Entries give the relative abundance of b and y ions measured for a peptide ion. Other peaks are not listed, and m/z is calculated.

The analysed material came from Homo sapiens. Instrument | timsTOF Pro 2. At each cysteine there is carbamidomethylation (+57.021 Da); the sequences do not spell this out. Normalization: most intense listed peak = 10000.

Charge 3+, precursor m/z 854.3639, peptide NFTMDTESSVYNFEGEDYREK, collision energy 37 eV
mz[262.119]=9834 b2,
mz[363.166]=5576 b3,
mz[513.230]=8359 y8 2+,
mz[586.765]=4263 y9 2+,
mz[595.320]=1639 y4,
mz[725.318]=5576 y11 2+,
mz[839.389]=10000 y6,
mz[896.411]=4590 y7,
mz[926.405]=6724 y15 2+,
mz[976.929]=8687 y16 2+,
mz[1034.443]=9507 y17 2+,
mz[1099.963]=7378 y18 2+,
mz[1150.487]=6724 y19 2+,
mz[1172.522]=1968 y9

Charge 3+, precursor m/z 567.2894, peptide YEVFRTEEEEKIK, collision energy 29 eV
mz[260.197]=3796 y2,
mz[293.113]=7593 b2,
mz[517.334]=1970 y4,
mz[539.250]=803 b4,
mz[581.309]=1970 y9 2+,
mz[646.377]=876 y5,
mz[654.843]=4744 y10 2+,
mz[695.351]=1022 b5,
mz[704.378]=10000 y11 2+,
mz[768.899]=3870 y12 2+,
mz[775.420]=2043 y6,
mz[925.441]=949 b7,
mz[1005.510]=730 y8

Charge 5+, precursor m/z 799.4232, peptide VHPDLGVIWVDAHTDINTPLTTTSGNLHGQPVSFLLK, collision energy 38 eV
mz[237.135]=7563 b2,
mz[373.281]=7305 y3,
mz[509.279]=2783 b9 2+,
mz[520.349]=2610 y4,
mz[562.298]=4521 b5,
mz[563.324]=10000 y10 2+,
mz[616.327]=3652 b11 2+,
mz[619.320]=1130 b6,
mz[619.866]=2087 y11 2+,
mz[676.888]=3740 y12 2+,
mz[718.388]=2174 b7,
mz[748.915]=6606 y14 2+,
mz[799.438]=2347 y15 2+,
mz[803.503]=3826 y7,
mz[828.412]=4956 b15 2+,
mz[831.472]=1218 b8,
mz[849.962]=5825 y16 2+,
mz[884.954]=870 b16 2+,
mz[900.486]=4175 y17 2+,
mz[957.028]=870 y18 2+,
mz[988.583]=2087 y9,
mz[992.500]=2000 b18 2+,
mz[1005.555]=3303 y19 2+,
mz[1125.641]=3564 y10,
mz[1238.726]=870 y11,
mz[1302.684]=870 b12,
mz[1409.790]=1913 y13,
mz[1597.870]=956 y15

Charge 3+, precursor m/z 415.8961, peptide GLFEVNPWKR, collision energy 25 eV
mz[293.677]=6001 y4 2+,
mz[303.214]=3110 y2,
mz[350.698]=4888 y5 2+,
mz[400.232]=2556 y6 2+,
mz[489.293]=6333 y3,
mz[586.346]=10000 y4,
mz[660.335]=4666 b6,
mz[700.389]=5776 y5,
mz[799.457]=8667 y6,
mz[928.500]=6333 y7

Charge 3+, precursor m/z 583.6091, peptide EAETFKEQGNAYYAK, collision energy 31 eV
mz[381.213]=1694 y3,
mz[544.277]=7627 y4,
mz[586.291]=9492 y10 2+,
mz[615.314]=4067 y5,
mz[659.825]=10000 y11 2+,
mz[914.437]=4067 y8,
mz[1043.479]=7964 y9